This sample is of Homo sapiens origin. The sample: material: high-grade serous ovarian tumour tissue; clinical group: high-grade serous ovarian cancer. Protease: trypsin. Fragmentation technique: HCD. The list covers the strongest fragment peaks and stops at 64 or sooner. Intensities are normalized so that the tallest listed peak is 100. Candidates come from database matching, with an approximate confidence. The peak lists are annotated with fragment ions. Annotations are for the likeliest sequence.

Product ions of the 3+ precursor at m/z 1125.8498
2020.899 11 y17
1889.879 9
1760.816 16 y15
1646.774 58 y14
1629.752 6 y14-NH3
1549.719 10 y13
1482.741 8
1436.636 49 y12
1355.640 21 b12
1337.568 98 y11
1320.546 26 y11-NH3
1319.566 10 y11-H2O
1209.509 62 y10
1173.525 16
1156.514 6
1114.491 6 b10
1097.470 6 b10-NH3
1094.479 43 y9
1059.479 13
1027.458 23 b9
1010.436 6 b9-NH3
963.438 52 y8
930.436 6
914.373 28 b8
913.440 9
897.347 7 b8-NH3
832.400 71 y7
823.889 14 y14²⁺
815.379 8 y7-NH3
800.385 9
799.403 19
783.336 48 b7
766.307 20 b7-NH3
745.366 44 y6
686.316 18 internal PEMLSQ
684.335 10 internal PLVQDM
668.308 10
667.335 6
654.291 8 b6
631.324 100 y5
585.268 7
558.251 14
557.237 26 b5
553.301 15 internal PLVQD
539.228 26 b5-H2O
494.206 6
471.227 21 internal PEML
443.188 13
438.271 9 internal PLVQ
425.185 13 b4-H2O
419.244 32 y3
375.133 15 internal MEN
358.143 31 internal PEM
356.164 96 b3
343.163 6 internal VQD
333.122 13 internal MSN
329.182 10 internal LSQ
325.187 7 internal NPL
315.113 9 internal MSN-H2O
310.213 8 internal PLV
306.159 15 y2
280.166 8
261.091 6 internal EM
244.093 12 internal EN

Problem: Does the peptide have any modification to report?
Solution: Yes, modified as follows: cyclisation to pyroglutamate on the N-terminus.

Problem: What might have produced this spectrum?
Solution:
1. [Gln->pyro-Glu]-QLMSNPEMLSQIMENPLVQDMMSNPDLMR (99%)

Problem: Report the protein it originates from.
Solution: Ubiquilin-4 (UBQLN4, Q9NRR5), residues 188 to 216.